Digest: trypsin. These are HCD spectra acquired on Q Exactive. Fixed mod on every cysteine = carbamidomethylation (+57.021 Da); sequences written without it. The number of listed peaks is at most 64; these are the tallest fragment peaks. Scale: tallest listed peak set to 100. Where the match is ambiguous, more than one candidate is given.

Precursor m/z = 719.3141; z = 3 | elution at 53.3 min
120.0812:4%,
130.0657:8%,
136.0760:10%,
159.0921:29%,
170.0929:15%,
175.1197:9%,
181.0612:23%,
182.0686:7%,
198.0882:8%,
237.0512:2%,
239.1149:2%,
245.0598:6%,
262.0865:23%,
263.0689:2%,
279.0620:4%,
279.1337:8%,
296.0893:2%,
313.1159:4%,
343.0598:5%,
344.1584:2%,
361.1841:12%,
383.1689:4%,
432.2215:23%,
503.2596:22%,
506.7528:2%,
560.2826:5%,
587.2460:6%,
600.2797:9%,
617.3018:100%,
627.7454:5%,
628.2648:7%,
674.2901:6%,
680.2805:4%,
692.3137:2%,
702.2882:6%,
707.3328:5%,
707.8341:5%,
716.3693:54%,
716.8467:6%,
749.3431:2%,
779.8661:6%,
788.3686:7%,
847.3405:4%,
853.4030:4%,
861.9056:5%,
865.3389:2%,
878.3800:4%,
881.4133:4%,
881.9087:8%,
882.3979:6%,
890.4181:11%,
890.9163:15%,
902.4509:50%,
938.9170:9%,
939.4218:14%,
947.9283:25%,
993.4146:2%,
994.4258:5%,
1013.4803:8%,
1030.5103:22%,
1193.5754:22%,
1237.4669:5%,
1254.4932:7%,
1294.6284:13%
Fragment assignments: 617.3018 is y6; 716.3693 is y7; 902.4509 is y8; 159.0921 is Imm-W; 947.9283 is y17++; 262.0865 is b2; 432.2215 is y4; 503.2596 is y5; 1030.5103 is y9; 1193.5754 is y10; 890.9163 is y16++ isotope; 939.4218 is y17-NH3++; 1294.6284 is y11; 361.1841 is y3; 890.4181 is y16++; 136.0760 is Imm-Y; 600.2797 is y6-NH3; 175.1197 is y1; 938.9170 is y17-H2O++; 198.0882 is b2-CH4SO; 881.9087 is y16-NH3++; 1013.4803 is y9-NH3; 788.3686 is y14++; 1254.4932 is b11; 245.0598 is b2-NH3; 707.8341 is y12-NH3++; 627.7454 is b11++; 861.9056 is y15++; 707.3328 is y12-H2O++; 1237.4669 is b11-NH3; 881.4133 is y16-H2O++; 120.0812 is Imm-F; 383.1689 is internal GSHT; 313.1159 is b3-CH4SO; 239.1149 is internal HT; 506.7528 is y9-H2O++; 344.1584 is y3-NH3; 263.0689 is internal M[+15.9949]D
Putative IDs:
#1 NM[+15.9949]DGFGSHTYQWVNAAGER [99%]
Modifications: oxidation on M2
Molecular formula: C92H130N28O31S
Calculated mass: 2154.9178 Da
Precursor error: +1.3 ppm
Order not shown by the fragments: N1-M2, G6-H8, G17-E18